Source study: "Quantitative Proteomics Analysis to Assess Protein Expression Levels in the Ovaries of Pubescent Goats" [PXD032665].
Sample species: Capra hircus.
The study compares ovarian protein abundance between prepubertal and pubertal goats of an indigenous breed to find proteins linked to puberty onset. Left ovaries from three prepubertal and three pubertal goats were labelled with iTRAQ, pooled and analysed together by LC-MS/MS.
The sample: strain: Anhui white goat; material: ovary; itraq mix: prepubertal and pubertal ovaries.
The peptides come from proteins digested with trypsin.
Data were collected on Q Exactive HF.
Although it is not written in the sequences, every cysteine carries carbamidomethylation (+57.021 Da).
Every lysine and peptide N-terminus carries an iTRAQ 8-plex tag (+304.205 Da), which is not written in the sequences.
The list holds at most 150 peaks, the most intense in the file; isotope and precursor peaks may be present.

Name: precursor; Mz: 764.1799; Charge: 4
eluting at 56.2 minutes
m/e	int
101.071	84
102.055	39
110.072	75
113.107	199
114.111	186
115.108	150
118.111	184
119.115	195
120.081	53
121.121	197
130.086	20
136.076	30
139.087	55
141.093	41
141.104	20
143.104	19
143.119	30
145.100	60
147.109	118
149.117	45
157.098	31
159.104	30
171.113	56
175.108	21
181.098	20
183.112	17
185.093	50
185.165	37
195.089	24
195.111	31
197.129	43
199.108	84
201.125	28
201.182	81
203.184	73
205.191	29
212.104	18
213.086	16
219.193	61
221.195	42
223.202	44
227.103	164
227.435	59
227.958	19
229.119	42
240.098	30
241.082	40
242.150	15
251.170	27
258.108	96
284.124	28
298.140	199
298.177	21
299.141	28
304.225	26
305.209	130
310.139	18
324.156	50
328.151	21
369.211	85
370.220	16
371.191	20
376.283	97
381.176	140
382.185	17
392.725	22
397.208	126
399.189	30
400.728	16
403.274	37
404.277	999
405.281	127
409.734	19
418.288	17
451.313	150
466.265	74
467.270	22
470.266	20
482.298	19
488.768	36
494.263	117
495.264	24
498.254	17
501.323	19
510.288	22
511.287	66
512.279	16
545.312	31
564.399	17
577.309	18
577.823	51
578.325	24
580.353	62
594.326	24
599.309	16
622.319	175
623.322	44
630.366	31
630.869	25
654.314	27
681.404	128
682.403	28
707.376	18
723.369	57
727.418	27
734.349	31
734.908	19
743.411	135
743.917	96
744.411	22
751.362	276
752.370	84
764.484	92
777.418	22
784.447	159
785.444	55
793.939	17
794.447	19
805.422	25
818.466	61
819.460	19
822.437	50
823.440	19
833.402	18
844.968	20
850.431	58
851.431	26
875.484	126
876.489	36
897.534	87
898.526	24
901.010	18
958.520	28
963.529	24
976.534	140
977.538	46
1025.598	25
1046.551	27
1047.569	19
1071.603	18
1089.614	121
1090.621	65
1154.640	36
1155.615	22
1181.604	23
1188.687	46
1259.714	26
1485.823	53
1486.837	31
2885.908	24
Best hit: VPPEGLQEVLTTPEAVLTGHTEK
Est. probability: 99%
Monoisotopic mass: 3052.6906 Da; Precursor error: -0.0 ppm; Bond coverage: 19 of 22; Precursor neutral mass: 3052.690 Da; Stretches of unproven order: P3-E4, L10-T11, P13-E14
Explained peaks: imm Q 101.071, imm E 102.055, imm H 110.072, tag reporter 113.107, tag reporter 114.111, tag reporter 115.108, tag reporter 118.111, tag reporter 119.115, tag reporter 121.121, int GL-CO 143.119, int GL 171.113, int TP-H2O 181.098, int GH 195.089, int PP 195.111, int TP 199.108, int EV-CO 201.125, int PE 227.103, int EV 229.119, int QE-H2O 240.098, int LQ 242.150, int QE 258.108, int PEG 284.124, int PEA 298.140, int PEA+i 299.141, tag ion 305.209, int TPE-H2O 310.139, int PPE 324.156, int TPE 328.151, int LQE 371.191, a1 376.283, int PPEG 381.176, int PEGL 397.208, y4-H2O²⁺ 400.728, b1 404.277, b1+i 405.281, y4²⁺ 409.734, y1 451.313, y6²⁺ 488.768, b2 501.323, int PEAVL 510.288, y7²⁺ 545.312, y2 580.353, int PPEGLQ 622.319, int PPEGLQ+i 623.322, y9²⁺ 630.366, y9²⁺+i 630.869, y3 681.404, y3+i 682.403, b4 727.418, y11-NH3²⁺ 734.908, y11²⁺ 743.411, y11²⁺+i 743.917, b5 784.447, b5+i 785.444, y12²⁺ 793.939, y12²⁺+i 794.447, y4 818.466, y5 875.484, y5+i 876.489, b6 897.534, y14²⁺ 901.010, y6-H2O 958.520, y6 976.534, y6+i 977.538, b7 1025.598, y7-H2O 1071.603, y7 1089.614, y7+i 1090.621, b8 1154.640, y19-NH3²⁺ 1155.615, y8 1188.687, y9 1259.714, y11 1485.823, y11+i 1486.837